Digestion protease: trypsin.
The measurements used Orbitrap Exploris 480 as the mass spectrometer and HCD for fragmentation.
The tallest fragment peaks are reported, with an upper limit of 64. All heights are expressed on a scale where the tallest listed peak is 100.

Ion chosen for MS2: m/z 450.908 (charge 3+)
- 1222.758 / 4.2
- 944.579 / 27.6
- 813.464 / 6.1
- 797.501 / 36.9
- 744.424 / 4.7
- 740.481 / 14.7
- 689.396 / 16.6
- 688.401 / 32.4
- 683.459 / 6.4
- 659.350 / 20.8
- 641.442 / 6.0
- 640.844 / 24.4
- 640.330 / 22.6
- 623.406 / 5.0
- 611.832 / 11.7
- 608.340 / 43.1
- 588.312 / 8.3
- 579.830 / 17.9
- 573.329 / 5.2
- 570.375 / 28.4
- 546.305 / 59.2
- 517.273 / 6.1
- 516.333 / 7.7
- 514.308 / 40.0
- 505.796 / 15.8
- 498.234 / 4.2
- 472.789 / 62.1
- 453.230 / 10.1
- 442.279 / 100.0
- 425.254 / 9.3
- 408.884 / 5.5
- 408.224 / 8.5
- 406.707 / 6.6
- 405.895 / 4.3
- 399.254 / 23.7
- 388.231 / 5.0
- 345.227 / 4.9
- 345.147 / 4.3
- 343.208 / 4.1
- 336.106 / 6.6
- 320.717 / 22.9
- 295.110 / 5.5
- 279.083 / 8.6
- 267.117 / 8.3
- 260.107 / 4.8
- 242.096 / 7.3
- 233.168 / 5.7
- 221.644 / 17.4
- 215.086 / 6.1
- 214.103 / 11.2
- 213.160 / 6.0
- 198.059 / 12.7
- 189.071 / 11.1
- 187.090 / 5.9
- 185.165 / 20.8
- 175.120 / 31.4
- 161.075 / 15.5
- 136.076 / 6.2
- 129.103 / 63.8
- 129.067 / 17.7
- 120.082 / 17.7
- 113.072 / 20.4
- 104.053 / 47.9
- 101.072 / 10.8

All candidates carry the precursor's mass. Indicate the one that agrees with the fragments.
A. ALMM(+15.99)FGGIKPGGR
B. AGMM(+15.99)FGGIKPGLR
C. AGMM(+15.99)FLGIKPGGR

B fits best.

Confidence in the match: 99%
Marked peaks: y4 442.279, y9 2+ 472.789, y10 2+ 546.305, immonium M 104.053, y10-CH4SO 2+ 514.308, y8 797.501, y1 175.120, y5 570.375, y9 944.579, y8 2+ 399.254, y11-CH4SO 2+ 579.830, b2 129.067, immonium F 120.082, y4 2+ 221.644, GM-CO internal 161.075, y7 740.481, y11 2+ 611.832, GM internal 189.071, a2 101.072, y4-NH3 425.254, MM(+15.99) internal 279.083, y11 3+ 408.224, M(+15.99)F-CO internal 267.117, b3-H2O 242.096, GMM(+15.99) internal 336.106, y6 683.459, M(+15.99)F internal 295.110, y3 345.227, b3 260.107